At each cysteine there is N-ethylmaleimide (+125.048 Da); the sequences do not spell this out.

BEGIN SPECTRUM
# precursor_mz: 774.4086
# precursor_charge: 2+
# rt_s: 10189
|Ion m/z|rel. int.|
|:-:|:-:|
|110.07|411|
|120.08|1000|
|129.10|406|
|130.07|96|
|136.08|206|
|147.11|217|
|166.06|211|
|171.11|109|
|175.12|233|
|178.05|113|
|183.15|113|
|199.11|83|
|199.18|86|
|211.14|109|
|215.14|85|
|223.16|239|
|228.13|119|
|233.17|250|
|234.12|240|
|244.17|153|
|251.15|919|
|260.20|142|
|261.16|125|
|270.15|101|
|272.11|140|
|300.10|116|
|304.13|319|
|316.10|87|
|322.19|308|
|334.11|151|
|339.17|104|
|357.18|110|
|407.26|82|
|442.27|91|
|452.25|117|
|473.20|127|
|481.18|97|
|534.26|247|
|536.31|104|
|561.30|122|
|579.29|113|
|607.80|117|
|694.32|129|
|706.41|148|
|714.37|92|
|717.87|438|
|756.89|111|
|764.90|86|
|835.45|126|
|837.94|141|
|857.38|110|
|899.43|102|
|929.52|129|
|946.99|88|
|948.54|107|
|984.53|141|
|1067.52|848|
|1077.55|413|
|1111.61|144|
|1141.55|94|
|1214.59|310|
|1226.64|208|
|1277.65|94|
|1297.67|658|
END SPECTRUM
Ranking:
1) LHADYIEGIEFLK (99%)
Elemental formula: C73H110N16O21; Mass error: -0.3 ppm; Matched intensity: 50%; Cleavages seen: 12 of 12; Source protein: E3 ubiquitin-protein ligase UBR1 (Ubr1, Q9VX91); Location: 1305-1317; Taxon: Drosophila melanogaster
Identified fragments: 147.11 = y1 | 260.20 = y2 | 407.26 = y3 | 536.31 = y4 | 706.41 = y6 | 835.45 = y7 | 948.54 = y8 | 1111.61 = y9 | 1226.64 = y10 | 1297.67 = y11 | 717.87 = y12^2 | 251.15 = b2 | 322.19 = b3 | 899.43 = b8 | 1141.55 = b10 | 129.10 = y1-H2O | 223.16 = a2 | 171.11 = internal GI | 233.17 = internal FL-CO | 261.16 = internal FL | 110.07 = imm H | 120.08 = imm F | 136.08 = imm Y

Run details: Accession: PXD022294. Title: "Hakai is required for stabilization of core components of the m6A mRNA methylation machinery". In terms of species, the sample is from Drosophila melanogaster. Sample conditions: strain: S2R+; material: cells; genotype: control knockdown (lacZ dsRNA). Proteolysis was carried out with trypsin. Mass spectrometer: Q Exactive Plus. Fragmentation method: HCD.